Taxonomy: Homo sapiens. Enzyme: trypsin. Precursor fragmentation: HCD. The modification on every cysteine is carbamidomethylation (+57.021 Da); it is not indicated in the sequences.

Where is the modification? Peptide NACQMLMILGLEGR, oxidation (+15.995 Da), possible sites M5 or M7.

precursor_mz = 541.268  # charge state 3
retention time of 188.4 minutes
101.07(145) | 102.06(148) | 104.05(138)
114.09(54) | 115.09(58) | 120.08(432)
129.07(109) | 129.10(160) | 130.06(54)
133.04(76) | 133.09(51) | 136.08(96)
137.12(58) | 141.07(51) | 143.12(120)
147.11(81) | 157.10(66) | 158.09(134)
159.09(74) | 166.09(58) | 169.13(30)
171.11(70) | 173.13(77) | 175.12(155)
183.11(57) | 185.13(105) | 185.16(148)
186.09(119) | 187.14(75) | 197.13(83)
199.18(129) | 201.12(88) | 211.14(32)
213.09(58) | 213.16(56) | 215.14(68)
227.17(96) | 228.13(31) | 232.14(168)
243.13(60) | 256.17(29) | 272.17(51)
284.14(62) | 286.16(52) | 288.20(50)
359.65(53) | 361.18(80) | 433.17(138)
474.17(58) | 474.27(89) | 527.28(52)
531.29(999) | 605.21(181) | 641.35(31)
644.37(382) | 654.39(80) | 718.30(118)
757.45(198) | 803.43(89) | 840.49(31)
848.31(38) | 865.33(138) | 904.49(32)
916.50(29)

NACQMLM[Oxidation]ILGLEGR, modified at M7. For b(5) at 605.21, b(6) at 718.30 and y(8) at 904.49, M7 gives a match and placement on M5 gives none.

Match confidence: 99%
Marked peaks:
101.07,imm. Q
102.06,imm. E
104.05,imm. M
133.04,imm. C(cam)
143.12,int LG-CO
158.09,a(2)
171.11,int LG
175.12,y(1)
186.09,b(2)
199.18,int IL-CO
215.14,int LE-CO
227.17,int IL
232.14,y(2)
243.13,int LE
361.18,y(3)
474.17,b(4)
474.27,y(4)
531.29,y(5)
605.21,b(5)
644.37,y(6)
718.30,b(6)
757.45,y(7)
840.49,y(8)-CH4SO
848.31,b(7)-NH3
865.33,b(7)
904.49,y(8)